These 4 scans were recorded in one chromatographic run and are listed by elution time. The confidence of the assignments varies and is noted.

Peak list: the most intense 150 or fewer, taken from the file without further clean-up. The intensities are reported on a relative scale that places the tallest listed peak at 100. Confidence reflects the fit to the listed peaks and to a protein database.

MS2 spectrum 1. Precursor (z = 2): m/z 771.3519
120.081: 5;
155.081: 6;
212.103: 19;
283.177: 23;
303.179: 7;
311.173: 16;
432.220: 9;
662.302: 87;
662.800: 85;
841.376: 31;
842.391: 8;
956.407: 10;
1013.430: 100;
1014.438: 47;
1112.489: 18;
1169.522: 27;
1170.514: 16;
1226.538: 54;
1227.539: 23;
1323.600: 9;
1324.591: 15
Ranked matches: {"FAPGGVGDS[Dehydrated]GPGEEQR": "low, 50%", "FAPGGVGDSGPGE[Dehydrated]EQR": "very low, 35%"}
Too few site-determining ions to place the modification firmly.
Precursor neutral mass: 1540.689 Da
Peak identities for the leading candidate: y10 (1013.430); y14 2+ (662.302); y14 2+ isotope (662.800); y13 (1226.538); y10 isotope (1014.438); y8 (841.376); y12 (1169.522); y13 isotope (1227.539); int PGG (212.103); y11 (1112.489); int PGGV (311.173); y9 (956.407); y3 (432.220); y14 (1323.600); y2 (303.179); int PG (155.081); imm. F (120.081)

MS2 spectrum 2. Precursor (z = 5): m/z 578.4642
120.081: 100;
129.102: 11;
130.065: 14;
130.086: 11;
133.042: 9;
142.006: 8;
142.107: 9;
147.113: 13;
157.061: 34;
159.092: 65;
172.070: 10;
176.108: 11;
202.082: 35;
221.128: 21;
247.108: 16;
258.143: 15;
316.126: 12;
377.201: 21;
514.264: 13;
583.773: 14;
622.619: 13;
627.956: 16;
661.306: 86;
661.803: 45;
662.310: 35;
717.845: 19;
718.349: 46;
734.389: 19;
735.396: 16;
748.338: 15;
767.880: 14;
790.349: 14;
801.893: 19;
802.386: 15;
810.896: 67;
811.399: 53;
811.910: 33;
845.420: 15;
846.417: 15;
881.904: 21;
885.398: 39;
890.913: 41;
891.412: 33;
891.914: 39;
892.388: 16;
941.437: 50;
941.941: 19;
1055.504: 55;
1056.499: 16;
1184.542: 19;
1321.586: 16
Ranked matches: {"SNWEAGNTFTC[Carbamidomethyl]SVLHEGLHN[Ammonia-loss]HHTEK": "moderate, 75%"}
Precursor neutral mass: 2887.285 Da
Peak identities: imm. F (120.081); y11 2+ (661.306); y14 2+ (810.896); imm. W (159.092); y9 (1055.504); y14 2+ isotope (811.399); y16 2+ (941.437); y11 2+ isotope (661.803); y15 2+ (890.913); y7 (885.398); y15 2+ 2nd isotope (891.914); y11 2+ 2nd isotope (662.310); b2 (202.082); y15 2+ isotope (891.412); y3 (377.201); y15-H2O 2+ (881.904); y10 (1184.542); y16 2+ isotope (941.941); y14-H2O 2+ (801.893); y12 2+ (717.845); y16 3+ (627.956); y9 isotope (1056.499); y11 (1321.586); y6 (748.338); y2-H2O (258.143); y10-H2O 2+ (583.773); y1 (147.113); y4 (514.264); int WE (316.126); y1-H2O (129.102); y1-NH3 (130.086); int GN (172.070); imm. C(cam) (133.042)

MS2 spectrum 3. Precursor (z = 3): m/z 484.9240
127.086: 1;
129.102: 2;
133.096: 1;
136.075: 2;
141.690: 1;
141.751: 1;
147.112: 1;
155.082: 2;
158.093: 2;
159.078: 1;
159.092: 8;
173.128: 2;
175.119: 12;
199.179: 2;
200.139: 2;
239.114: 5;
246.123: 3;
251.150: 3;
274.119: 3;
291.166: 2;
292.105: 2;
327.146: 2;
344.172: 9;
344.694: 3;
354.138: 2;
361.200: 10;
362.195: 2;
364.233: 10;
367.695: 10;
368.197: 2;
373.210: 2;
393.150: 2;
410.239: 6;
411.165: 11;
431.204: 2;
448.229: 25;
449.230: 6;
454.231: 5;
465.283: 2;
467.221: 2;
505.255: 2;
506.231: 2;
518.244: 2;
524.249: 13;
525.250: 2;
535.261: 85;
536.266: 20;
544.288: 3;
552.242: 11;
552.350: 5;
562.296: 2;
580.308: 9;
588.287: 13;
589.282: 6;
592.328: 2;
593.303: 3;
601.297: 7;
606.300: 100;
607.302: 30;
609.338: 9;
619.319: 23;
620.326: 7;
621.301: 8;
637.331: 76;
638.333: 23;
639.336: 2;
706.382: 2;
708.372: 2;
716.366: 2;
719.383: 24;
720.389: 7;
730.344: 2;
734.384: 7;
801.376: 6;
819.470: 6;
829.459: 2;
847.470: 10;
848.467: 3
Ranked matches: {"LLHTDGPLASSWR": "very high, 99%"}
Elemental formula: C65H101N19O19; Matched intensity: 85%; Precursor neutral mass: 1451.750 Da; Stretches of unproven order: L1-H3
Peak identities: y5 (606.300); y4 (535.261); b6 (637.331); y5 isotope (607.302); y3 (448.229); y6 (719.383); b6 isotope (638.333); b6-H2O (619.319); y4 isotope (536.266); y5-H2O (588.287); y1 (175.119); int HTDG (411.165); b7 2+ (367.695); b3 (364.233); b8 (847.470); y2 (361.200); b5 (580.308); y2-NH3 (344.172); a6 (609.338); imm. W (159.092); y6 isotope (720.389); b6-H2O isotope (620.326); b7 (734.384); a8 (819.470); y3 isotope (449.230); y5-NH3 (589.282); int HT (239.114); int LH (251.150); int SW-CO (246.123); b8 isotope (848.467); int SW (274.119); y1-NH3 (158.093); b5-H2O (562.296); b4 (465.283); b7-H2O (716.366); int LHTD (467.221); b7 2+ isotope (368.197); b6 2nd isotope (639.336); y3-NH3 (431.204); b8-H2O (829.459); y4-NH3 (518.244); int GP (155.082); a2 (199.179); int GP-CO (127.086); int AS (159.078)

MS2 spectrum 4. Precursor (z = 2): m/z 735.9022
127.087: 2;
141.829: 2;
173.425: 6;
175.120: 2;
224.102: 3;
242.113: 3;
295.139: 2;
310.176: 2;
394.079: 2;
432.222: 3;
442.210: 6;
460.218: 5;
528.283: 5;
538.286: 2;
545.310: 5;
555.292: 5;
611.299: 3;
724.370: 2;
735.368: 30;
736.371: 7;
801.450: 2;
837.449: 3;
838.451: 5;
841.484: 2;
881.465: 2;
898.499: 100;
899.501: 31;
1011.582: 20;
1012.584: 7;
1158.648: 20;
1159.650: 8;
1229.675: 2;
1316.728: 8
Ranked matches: {"GPSAFIPVE[Carbamidomethyl]EVLR": "very low, 35%", "GPSAFIPVEE[Carbamidomethyl]VLR": "very low, 35%"}
Too few site-determining ions to place the modification firmly.
Precursor neutral mass: 1469.790 Da
Peak identities for the leading candidate: y7 (898.499); y7 isotope (899.501); y8 (1011.582); y9 (1158.648); y9 isotope (1159.650); y11 (1316.728); y8 isotope (1012.584); b5-H2O (442.210); b5 (460.218); b6-H2O (555.292); b3-H2O (224.102); int PVE[Carbamidomethyl]EV (611.299); a5 (432.222); b3 (242.113); y7-NH3 (881.465); y1 (175.120); y10 (1229.675); b4-H2O (295.139); y6 (801.450); a2 (127.087)

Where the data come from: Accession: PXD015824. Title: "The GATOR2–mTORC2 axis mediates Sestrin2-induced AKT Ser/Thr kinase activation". Organism: Homo sapiens. Conditions of this sample: strain: HepG2; material: cell lysate; extract: anti-Flag pull-down; time: 24 h after adenovirus. The digesting enzyme was trypsin. Spectra were acquired by HCD fragmentation; the instrument was Orbitrap Fusion.